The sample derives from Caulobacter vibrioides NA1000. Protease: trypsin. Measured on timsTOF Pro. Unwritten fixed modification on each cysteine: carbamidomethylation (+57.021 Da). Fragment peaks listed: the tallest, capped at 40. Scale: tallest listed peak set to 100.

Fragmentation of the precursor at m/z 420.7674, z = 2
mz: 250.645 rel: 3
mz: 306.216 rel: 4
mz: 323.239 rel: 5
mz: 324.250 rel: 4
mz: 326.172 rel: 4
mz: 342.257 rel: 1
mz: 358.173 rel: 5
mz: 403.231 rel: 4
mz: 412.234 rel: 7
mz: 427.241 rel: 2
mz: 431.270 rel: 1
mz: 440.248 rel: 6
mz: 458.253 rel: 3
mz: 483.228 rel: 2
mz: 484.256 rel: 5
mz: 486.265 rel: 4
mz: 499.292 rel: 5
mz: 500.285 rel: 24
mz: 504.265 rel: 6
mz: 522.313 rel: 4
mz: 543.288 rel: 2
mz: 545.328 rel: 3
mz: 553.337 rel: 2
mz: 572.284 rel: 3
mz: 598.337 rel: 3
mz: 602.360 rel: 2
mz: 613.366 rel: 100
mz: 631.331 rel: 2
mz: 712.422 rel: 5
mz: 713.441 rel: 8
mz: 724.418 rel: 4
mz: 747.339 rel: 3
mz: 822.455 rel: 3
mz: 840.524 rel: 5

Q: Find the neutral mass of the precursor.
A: 839.520 Da. Working: subtract the proton mass 1.00728 from the m/z, then multiply by 2.

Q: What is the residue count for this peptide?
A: Peptide length = 7 residues.

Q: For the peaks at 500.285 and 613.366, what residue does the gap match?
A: Spacing 113.081 -> leucine or isoleucine (L/I), residue mass 113.084.

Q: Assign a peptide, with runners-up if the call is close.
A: KVLPLDR
ID confidence: 90%

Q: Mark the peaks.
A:
  250.645 y4++
  323.239 b3-H2O
  326.172 internal PLD
  403.231 y3
  500.285 y4
  613.366 y5

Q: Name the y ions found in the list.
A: y3, y4 and y5.

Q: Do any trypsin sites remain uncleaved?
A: The count is 1, after K1.

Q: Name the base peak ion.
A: For m/z 613.366, the assignment is y5: the last 5 residues (LPLDR), charge 1+.

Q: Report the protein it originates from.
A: Adenosine 5'-phosphosulfate reductase (cysH, A0A0H3C7B1), residues 127 to 133.